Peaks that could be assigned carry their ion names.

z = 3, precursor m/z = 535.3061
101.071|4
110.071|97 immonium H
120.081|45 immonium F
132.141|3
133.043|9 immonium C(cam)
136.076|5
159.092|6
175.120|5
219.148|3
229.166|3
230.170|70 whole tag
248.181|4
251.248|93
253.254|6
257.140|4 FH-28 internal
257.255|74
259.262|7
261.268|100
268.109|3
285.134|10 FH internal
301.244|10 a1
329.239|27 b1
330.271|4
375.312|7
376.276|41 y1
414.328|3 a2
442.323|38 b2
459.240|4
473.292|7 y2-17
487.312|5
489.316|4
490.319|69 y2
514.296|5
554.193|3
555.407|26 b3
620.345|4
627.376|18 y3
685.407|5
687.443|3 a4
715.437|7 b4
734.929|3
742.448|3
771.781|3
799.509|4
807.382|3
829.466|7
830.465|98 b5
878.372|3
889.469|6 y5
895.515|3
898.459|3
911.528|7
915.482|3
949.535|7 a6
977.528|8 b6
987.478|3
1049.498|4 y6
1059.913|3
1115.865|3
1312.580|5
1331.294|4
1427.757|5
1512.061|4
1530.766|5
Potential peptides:
1) [TMT6plex]-VILC[Carbamidomethyl]DFHNK[TMT6plex] (confidence 0.99)
Mods: a TMT 6/10/11-plex tag on the N-terminus, carbamidomethylation on C4 and a TMT 6/10/11-plex tag on K9
Formula: C67[13C]8H120N16[15N]2O18S
Calculated mass: 1602.8958 Da
Precursor mass error: +0.4 ppm
Matched intensity: 59%
Bond coverage: 8 of 8
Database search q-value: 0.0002
Protein: TRIM56 (MGAL_10B060186, A0A8B6C408)
Species: Mytilus galloprovincialis
Neutral mass: 1602.896 Da
Order not fixed by the main ion series: none

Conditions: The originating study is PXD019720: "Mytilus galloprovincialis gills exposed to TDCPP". Sample from Mytilus galloprovincialis. Sample details: run type: fraction series; material: gills; mixed conditions: control, solvent control (acetone) and TDCPP 10 µg/L at 7 and 28 days; extract: high pH reversed-phase peptide fraction; fraction: fraction 6. The peptides result from digestion with trypsin. Which instrument? LTQ Orbitrap Elite.